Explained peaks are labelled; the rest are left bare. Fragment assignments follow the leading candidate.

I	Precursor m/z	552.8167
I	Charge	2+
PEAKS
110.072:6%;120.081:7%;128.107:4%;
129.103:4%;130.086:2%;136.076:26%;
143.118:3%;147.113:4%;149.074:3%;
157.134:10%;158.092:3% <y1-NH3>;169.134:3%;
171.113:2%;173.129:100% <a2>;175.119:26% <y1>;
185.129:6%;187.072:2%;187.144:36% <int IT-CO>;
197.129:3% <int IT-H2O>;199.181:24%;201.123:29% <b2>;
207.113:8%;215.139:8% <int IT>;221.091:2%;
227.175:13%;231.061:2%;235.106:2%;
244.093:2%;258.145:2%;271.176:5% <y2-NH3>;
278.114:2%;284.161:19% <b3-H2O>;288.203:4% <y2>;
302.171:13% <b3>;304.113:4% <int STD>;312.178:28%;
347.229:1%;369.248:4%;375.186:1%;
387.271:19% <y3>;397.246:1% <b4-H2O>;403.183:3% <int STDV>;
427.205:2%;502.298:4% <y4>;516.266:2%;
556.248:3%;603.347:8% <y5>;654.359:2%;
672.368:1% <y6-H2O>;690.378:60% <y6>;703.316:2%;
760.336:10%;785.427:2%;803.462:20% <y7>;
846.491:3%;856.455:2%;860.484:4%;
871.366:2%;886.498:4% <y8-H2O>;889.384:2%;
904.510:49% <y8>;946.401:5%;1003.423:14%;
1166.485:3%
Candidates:
#1 SITISTDVLR - 0.99
Modified residues: none | Molecular formula: C47H85N13O17 | Theoretical neutral mass: 1103.6186 Da | Bond coverage: 8 of 9 | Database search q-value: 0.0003 | Order not fixed by the main ion series: S1-I2

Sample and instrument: The study covers Spodoptera frugiperda and Trichoplusia ni. Sample details: strain: Sf21; material: cells; extract: tryptic peptides, high pH reversed-phase prefractionated; method: MaxQuant Andromeda peak list, HCD FTMS. enzyme=trypsin. Note that fragments of known charge are reported as if singly charged.